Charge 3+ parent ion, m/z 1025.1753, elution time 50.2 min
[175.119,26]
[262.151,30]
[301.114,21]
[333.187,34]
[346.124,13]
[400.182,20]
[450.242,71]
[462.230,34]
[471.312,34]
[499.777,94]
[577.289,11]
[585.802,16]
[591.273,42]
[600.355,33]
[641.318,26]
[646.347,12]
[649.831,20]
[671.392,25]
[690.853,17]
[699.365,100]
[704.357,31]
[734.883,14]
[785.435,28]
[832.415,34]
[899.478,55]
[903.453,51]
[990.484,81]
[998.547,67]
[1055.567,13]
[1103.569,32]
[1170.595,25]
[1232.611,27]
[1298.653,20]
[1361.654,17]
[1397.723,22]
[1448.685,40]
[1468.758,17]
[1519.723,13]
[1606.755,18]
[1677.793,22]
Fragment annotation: [(175.12, "y1 +R"), (262.15, "y2 +S"), (333.19, "y3 +A"), (471.31, "b3 +[TMT6plex]-AAV"), (600.36, "b4 +E"), (671.39, "b5 +A"), (785.44, "b6 +N"), (899.48, "b7 +N"), (998.55, "b8 +V"), (1055.57, "b9 +G"), (1170.60, "b10 +D"), (1298.65, "b11 +Q"), (1397.72, "b12 +V"), (1468.76, "b13 +A"), (301.11, "int GDQ"), (346.12, "int SEE"), (400.18, "int VGDQ")]
Call: [TMT6plex]-AAVEANNVGDQVASASEELSAQIEQASR, strong, 90%
PTMs: a TMT 6/10/11-plex tag on the N-terminus; Chemical formula: C123[13C]4H210N37[15N]O50; Monoisotopic mass: 3072.5163 Da; Error: -4.0 ppm; Matched intensity: 37%; Bond coverage: 14 of 27; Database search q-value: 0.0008; Neutral mass: 3072.504 Da; Order not shown by the fragments: A1-V3, S14-Q25

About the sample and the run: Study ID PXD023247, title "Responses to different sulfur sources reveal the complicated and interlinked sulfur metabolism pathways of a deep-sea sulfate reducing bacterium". The sample analysed here came from Oceanidesulfovibrio marinus. Conditions of this sample: run type: fraction series; strain: CS1; material: cells. enzyme=trypsin. Acquisition details: instrument Q Exactive Plus, fragmentation HCD.